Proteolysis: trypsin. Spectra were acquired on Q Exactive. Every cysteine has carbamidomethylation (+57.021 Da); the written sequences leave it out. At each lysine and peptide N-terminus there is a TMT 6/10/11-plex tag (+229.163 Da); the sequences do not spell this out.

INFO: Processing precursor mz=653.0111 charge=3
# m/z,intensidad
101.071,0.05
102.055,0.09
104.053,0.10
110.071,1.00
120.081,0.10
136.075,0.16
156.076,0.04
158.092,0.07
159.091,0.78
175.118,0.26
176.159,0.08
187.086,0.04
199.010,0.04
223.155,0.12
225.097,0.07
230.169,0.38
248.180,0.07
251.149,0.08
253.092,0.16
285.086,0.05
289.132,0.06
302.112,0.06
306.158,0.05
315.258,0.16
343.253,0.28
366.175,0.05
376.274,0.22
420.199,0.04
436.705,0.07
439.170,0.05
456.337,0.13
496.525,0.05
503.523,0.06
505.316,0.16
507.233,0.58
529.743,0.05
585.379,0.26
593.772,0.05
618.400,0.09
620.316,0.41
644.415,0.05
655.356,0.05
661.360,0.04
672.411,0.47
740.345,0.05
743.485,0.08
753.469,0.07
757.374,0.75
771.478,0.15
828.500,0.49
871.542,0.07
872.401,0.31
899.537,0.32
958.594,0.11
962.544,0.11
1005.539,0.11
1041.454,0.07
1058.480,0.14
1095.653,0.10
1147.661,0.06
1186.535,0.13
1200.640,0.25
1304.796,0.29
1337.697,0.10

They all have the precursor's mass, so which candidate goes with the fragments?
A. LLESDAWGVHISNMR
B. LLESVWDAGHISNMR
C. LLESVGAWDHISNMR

LLESVGAWDHISNMR, candidate C. The matched b and y ions number 12 for A, 15 for B and 21 for C.

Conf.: confident, 99%
Interpreted peaks: 102.055 is imm. E, 104.053 is imm. M, 110.071 is imm. H, 158.092 is y1-NH3, 159.091 is imm. W, 175.118 is y1, 223.155 is internal HI-CO, 225.097 is internal DH-CO, 230.169 is whole tag, 251.149 is internal HI, 253.092 is internal DH, 289.132 is y2-NH3, 302.112 is internal WD, 306.158 is y2, 315.258 is a1, 343.253 is b1, 366.175 is internal DHI, 420.199 is y3, 436.705 is y7^2+, 439.170 is internal WDH, 456.337 is b2, 507.233 is y4, 529.743 is y8^2+, 585.379 is b3, 593.772 is y10^2+, 620.316 is y5, 644.415 is a4, 672.411 is b4, 740.345 is y6-NH3, 743.485 is a5, 753.469 is b5-H2O, 757.374 is y6, 771.478 is b5, 828.500 is b6, 871.542 is a7, 872.401 is y7, 899.537 is b7, 1041.454 is y8-NH3, 1058.480 is y8, 1186.535 is y10, 1200.640 is b9, 1337.697 is b10